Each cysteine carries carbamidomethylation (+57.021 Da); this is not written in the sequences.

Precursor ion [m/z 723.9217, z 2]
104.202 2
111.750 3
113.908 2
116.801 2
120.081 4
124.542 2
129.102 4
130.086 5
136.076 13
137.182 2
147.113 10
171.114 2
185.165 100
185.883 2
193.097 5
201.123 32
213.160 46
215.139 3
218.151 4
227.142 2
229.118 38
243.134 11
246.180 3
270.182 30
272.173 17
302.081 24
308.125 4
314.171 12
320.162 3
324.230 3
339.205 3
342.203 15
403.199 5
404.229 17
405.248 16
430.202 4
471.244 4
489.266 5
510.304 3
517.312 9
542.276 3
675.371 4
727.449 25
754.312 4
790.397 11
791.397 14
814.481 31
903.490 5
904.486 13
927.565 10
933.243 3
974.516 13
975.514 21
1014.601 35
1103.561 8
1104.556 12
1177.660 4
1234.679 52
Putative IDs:
1. LVGYSISPILWAK (prob. 80%)
2. LVGYSISPLLWAK (prob. 20%)
Precursor neutral mass: 1445.829 Da
Annotated peaks, assuming the first: 147.113 = y1 +K, 218.151 = y2 +A, 404.229 = y3 +W, 517.312 = y4 +L, 727.449 = y6 +PI, 814.481 = y7 +S, 927.565 = y8 +I, 1014.601 = y9 +S, 1177.660 = y10 +Y, 1234.679 = y11 +G, 213.160 = b2 +LV, 270.182 = b3 +G, 129.102 = y1-H2O, 130.086 = y1-NH3, 201.123 = y2-NH3, 185.165 = a2, 308.125 = internal GYS, 320.162 = internal VGY, 324.230 = internal PIL, 510.304 = internal PILW, 136.076 = imm. Y
Looks chimeric with: DLLEALDSVNEVK (2+), giving 229.118 = b2, 246.180 = y2, 342.203 = b3, 471.244 = b4, 489.266 = y4, 675.371 = y6, 790.397 = y7, 974.516 = y9, 1103.561 = y10

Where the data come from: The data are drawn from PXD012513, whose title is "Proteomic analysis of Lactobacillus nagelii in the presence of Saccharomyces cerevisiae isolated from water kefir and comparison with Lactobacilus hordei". Recorded for this sample: organism: Liquorilactobacillus hordei; strain: TMW 1.1822; material: whole culture cells; treatment: none (single culture); time: 10 hour; medium: water kefir medium. Proteins were subjected to digestion with trypsin. Fragmentation was carried out by HCD, with Q Exactive HF as the instrument.